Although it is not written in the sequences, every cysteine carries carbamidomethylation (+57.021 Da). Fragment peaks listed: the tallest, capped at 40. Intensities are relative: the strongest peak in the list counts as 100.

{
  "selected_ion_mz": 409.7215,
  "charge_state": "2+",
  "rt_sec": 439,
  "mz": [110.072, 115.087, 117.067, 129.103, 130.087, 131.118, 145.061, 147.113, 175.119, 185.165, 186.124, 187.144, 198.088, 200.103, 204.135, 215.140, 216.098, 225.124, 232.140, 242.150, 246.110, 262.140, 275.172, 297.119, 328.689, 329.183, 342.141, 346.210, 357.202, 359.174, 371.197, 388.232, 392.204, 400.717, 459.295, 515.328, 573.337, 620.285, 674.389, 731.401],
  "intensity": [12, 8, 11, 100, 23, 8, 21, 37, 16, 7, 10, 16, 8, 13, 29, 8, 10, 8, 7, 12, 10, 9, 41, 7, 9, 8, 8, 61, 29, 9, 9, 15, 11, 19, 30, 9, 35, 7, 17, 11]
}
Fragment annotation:
a2 117.07
y1-H2O 129.10
y1-NH3 130.09
b2 145.06
y1 147.11
y2-H2O 186.12
int(TN-H2O) 198.09
int(AAG) 200.10
y2 204.14
int(TN) 216.10
b3 246.11
y3 275.17
y7-H2O^2 328.69
y4-NH3 329.18
b4-H2O 342.14
y4 346.21
y8-H2O^2 357.20
prec-H2O^2 400.72
y5 459.30
y6 573.34
y7 674.39
y8 731.40
Peptide call: SGTNIAAGK
How sure: 99%
Not ruled out: n/a
Mods: none
Chemical formula: C33H59N11O13
Mass error: -1.1 ppm
Share of listed intensity explained: 75%
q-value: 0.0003
Cleavage: one end was not made by the enzyme

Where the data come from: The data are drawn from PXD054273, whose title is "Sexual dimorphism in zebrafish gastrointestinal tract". Organism: Danio rerio. Sample conditions: material: gastrointestinal tract. Proteolytic enzyme: trypsin. Instrument: Q Exactive HF (fragmentation by HCD).